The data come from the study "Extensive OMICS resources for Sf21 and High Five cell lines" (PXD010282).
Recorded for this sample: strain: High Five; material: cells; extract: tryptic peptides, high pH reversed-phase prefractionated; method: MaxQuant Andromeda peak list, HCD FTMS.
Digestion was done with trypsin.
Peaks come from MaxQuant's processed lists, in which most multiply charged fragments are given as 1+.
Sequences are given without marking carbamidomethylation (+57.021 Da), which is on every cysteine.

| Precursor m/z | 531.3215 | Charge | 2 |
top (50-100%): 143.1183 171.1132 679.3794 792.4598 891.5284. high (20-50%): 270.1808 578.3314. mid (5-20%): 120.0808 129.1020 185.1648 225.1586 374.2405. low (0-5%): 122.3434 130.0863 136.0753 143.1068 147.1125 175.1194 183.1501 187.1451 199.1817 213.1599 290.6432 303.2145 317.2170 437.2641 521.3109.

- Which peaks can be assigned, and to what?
  147.1125: y1, 317.2170: y3, 374.2405: y4, 521.3109: y5, 578.3314: y6, 679.3794: y7, 792.4598: y8, 891.5284: y9, 171.1132: b2, 270.1808: b3, 129.1020: y1-H2O, 130.0863: y1-NH3, 437.2641: y9-H2O++, 143.1183: a2, 185.1648: VL-CO internal, 213.1599: VL internal, 120.0808: immonium F

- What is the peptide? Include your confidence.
  #1 AVVLTGFGGLK - almost certain, 99%

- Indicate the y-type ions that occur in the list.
  y1, y3, y4, y5, y6, y7, y8 and y9.

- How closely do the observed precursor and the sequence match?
  The computed m/z is 531.3213; the error is therefore +0.3 ppm.

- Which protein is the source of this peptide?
  Synaptic vesicle membrane protein VAT-1 homolog-like isoform X1 (LOC118265748, A0A9R0EHE4, Spodoptera frugiperda), residues 50 to 60 (other genes whose proteins hold it: 2).